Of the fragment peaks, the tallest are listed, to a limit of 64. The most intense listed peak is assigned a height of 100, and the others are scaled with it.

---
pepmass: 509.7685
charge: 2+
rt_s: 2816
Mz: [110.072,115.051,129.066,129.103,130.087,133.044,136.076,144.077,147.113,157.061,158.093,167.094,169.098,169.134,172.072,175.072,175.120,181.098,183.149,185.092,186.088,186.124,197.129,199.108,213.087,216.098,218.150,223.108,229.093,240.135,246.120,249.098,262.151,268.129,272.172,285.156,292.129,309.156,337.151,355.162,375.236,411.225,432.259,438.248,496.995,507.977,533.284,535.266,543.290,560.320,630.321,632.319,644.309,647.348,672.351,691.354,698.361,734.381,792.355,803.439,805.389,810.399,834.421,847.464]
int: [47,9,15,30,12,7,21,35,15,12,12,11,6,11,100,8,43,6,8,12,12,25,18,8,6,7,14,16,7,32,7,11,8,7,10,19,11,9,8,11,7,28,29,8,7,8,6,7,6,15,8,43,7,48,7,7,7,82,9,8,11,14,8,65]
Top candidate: [Carbamyl]-QLSSQGTVR
Confidence in the match: 99%
Chemical formula: C40H71N15O16
Error: +2.1 ppm
Share of listed intensity explained: 47%
Protein: E3 ubiquitin-protein ligase makorin-2 (MKRN2, Q9H000)
Species: Homo sapiens
Precursor neutral mass: 1017.522 Da
Stretches of unproven order: T7-V8
Identified fragments:
144.08,a1
157.06,int. SS-H2O
158.09,y1-NH3
172.07,b1
175.07,int. SS
175.12,y1
186.09,int. QG
216.10,int. SQ
268.13,b2-NH3
285.16,b2
355.16,b3-NH3
375.24,y3
432.26,y4
543.29,y5-NH3
560.32,y5
630.32,y6-NH3
647.35,y6
734.38,y7
847.46,y8

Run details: Species sampled: Homo sapiens. The sample: strain: HEK293T; material: cells; method: Q Exactive, data-dependent MS/MS. Digestion: trypsin. Fragmentation was carried out by HCD.